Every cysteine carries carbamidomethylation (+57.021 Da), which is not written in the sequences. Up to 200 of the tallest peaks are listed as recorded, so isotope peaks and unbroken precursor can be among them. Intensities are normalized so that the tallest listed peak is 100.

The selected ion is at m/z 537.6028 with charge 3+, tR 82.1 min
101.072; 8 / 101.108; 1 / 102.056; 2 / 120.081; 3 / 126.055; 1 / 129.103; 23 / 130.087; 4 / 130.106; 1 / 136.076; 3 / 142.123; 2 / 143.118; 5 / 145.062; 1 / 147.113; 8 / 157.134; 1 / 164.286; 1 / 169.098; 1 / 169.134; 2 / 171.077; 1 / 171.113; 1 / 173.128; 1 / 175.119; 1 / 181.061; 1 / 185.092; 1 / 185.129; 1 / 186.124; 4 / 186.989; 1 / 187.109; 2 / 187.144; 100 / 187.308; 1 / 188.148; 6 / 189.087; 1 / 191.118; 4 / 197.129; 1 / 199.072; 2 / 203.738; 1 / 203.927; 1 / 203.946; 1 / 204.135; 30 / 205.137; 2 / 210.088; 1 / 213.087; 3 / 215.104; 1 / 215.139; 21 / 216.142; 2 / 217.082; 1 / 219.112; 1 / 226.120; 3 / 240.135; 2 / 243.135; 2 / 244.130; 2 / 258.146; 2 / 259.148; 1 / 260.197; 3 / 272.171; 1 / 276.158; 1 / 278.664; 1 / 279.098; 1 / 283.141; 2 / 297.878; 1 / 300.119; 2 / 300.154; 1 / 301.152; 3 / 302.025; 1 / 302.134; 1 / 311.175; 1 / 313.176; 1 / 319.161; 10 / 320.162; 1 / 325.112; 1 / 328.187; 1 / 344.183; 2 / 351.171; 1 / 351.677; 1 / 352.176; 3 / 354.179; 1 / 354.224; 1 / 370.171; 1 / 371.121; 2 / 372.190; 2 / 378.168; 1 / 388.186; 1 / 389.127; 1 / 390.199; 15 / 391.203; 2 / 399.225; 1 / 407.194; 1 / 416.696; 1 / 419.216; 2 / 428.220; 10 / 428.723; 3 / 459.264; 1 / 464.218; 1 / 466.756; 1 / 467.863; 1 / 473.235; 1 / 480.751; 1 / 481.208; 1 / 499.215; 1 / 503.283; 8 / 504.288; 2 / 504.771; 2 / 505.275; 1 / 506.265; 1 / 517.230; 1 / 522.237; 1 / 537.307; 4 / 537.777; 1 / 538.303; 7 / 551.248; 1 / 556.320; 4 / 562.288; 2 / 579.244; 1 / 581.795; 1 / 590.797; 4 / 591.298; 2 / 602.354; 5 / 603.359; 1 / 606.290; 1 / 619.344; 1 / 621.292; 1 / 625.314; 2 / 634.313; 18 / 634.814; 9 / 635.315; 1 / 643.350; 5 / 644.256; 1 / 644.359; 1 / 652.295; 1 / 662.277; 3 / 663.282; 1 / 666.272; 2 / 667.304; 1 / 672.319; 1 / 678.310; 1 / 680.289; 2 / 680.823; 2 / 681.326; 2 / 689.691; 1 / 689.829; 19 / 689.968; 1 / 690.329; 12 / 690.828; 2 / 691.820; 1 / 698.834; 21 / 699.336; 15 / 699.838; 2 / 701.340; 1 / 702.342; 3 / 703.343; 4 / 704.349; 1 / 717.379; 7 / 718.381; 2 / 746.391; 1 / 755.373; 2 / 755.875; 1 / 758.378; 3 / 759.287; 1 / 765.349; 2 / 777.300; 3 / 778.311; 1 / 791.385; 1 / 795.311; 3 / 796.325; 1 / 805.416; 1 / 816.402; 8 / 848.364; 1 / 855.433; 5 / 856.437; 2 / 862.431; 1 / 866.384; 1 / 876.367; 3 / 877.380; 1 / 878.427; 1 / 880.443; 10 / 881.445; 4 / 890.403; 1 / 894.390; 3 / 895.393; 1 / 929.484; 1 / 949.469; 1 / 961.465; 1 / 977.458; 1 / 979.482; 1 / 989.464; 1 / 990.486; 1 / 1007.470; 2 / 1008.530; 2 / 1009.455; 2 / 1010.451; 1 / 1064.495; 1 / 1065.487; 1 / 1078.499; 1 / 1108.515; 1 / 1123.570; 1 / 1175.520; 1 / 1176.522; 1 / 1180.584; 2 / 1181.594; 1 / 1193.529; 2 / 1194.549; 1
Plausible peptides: {"TLESGDKYDVIADGK": "confident"}
Monoisotopic mass: 1609.7835 Da | Precursor mass error: +1.9 ppm | Intensity explained: 68% | Bond coverage: 14 of 14 | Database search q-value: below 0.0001 | Protein match: Titin (TTN, Q8WZ42) | Taxon: Homo sapiens | Measured neutral mass: 1609.787 Da | Order taken from the database: none
Ions assigned: 101.108 Imm-K; 102.056 Imm-E; 129.103 y1-18; 130.087 y1-17; 130.106 y1-18 M+1; 136.076 Imm-Y; 145.062 internal-SG; 147.113 y1; 157.134 internal-IA-28; 185.129 internal-IA; 186.124 y2-18; 187.109 y2-17; 187.144 a2; 188.148 a2 M+1; 189.087 internal-ES-28; 197.129 b2-18; 199.072 internal-ES-18; 204.135 y2; 205.137 y2 M+1; 215.104 internal-DV; 215.139 b2; 216.142 b2 M+1; 217.082 internal-ES; 243.135 internal-LE; 244.130 internal-DK; 279.098 internal-YD; 300.154 internal-IAD; 301.152 y3-18; 302.134 y3-17; 319.161 y3; 320.162 y3 M+1; 328.187 internal-DVI; 344.183 b3; 372.190 y4-18; 378.168 internal-YDV; 388.186 internal-SGDK; 390.199 y4; 391.203 y4 M+1; 399.225 internal-DVIA; 407.194 internal-DKY; 464.218 internal-GDKY; 503.283 y5; 504.288 y5 M+1; 504.771 y9^2; 505.275 y9^2 M+1; 506.265 internal-KYDV; 562.288 y10^2; 581.795 y11-18^2; 590.797 y11^2; 591.298 y11^2 M+1; 602.354 y6; 603.359 y6 M+1; 625.314 y12-18^2; 634.313 y12^2; 634.814 y12^2 M+1; 635.315 y12^2 M+2; 689.829 y13-18^2; 690.329 y13-18^2 M+1; 690.828 y13-18^2 M+2; 698.834 y13^2; 699.336 y13^2 M+1; 699.838 y13^2 M+2; 717.379 y7; 718.381 y7 M+1; 755.373 y14^2; 755.875 y14^2 M+1; 862.431 y8-18; 880.443 y8; 881.445 y8 M+1; 1008.530 y9; 1009.455 b9; 1010.451 b9 M+1; 1108.515 b10; 1123.570 y10; 1180.584 y11; 1181.594 y11 M+1

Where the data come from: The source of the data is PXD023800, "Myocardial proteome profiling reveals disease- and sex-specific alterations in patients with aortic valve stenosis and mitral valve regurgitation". Sample organism: Homo sapiens. The sample: run type: pooled QC; method: Q Exactive HF-X, label-free data-dependent acquisition, unfractionated. The proteins were cleaved with trypsin. Ion dissociation was performed by HCD.